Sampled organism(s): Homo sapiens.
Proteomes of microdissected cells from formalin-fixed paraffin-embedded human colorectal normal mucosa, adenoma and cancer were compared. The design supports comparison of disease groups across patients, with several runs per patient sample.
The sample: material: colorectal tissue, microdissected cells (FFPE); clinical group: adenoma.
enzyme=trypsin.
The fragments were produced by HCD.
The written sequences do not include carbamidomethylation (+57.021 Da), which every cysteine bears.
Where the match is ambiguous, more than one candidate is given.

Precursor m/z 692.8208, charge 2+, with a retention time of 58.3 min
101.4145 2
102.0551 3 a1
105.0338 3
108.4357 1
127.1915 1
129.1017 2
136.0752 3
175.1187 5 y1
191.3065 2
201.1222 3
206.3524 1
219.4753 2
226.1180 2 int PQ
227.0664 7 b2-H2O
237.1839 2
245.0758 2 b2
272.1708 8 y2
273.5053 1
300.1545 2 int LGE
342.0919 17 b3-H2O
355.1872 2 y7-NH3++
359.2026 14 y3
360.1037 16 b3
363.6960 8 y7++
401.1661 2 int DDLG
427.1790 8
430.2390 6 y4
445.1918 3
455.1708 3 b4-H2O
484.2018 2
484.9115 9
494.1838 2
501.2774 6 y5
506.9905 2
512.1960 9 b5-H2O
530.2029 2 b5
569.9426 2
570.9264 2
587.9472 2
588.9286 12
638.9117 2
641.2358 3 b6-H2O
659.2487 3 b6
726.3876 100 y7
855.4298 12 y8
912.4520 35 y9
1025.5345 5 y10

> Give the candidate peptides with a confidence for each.
  EDDLGEPQAASPR	99%

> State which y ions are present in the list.
y1, y2, y3, y4, y5, y7, y8, y9 and y10.